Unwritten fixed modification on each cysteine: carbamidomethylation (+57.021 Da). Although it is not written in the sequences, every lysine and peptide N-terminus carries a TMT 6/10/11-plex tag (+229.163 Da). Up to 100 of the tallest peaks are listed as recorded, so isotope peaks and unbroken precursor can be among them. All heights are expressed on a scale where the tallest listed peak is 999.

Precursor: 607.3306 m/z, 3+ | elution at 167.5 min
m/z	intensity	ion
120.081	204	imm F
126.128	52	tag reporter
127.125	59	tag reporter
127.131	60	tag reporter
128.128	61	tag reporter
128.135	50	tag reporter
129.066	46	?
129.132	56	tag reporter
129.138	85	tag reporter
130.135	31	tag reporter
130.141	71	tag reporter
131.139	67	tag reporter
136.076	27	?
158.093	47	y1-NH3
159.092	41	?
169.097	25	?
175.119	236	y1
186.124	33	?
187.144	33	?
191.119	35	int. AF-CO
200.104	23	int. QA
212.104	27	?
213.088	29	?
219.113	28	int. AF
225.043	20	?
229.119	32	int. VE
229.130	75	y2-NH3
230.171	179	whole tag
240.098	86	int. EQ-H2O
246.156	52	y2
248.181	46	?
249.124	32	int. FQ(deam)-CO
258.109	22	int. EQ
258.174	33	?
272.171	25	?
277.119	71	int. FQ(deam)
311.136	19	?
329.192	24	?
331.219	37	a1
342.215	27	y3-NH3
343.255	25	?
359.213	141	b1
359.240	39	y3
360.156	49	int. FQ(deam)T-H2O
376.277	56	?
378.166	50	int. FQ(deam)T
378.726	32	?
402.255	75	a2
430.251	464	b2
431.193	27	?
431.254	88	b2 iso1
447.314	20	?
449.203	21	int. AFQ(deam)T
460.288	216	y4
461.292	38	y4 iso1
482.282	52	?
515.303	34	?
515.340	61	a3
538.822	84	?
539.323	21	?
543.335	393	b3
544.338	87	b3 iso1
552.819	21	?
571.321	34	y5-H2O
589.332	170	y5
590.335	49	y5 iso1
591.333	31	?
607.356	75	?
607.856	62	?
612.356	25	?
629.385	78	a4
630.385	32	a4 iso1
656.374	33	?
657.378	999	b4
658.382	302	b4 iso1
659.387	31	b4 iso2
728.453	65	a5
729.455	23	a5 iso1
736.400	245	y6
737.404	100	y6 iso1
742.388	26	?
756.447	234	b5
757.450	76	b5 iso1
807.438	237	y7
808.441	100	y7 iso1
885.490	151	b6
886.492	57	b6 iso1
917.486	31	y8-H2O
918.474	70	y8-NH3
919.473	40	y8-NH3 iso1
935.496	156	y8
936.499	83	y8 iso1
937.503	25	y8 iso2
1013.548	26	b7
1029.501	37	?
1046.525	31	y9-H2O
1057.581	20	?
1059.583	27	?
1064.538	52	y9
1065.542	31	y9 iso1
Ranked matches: {"EAINVEQAFQ(deam)TIAR": 0.99}
Modifications: deamidation on Q10 | Calculated monoisotopic mass: 1818.9679 Da | Precursor error: +1.2 ppm | Bond coverage: 13 of 13 | Source protein: Ras-related protein Rab-7a (RAB7A, P51149) | Protein's organism: Homo sapiens | Measured neutral mass: 1818.970 Da | Order not shown by the fragments: none

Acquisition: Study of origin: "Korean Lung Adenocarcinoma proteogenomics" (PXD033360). Sample from Homo sapiens. Conditions of this sample: material: lung tissue; clinical group: never-smoker lung adenocarcinoma without EGFR or ALK alteration; extract: tryptic peptides, high-pH reversed-phase fraction, global proteome; fraction: 8. The sample was digested using trypsin. The peptide ions were fragmented by HCD; the mass spectrometer was Q Exactive.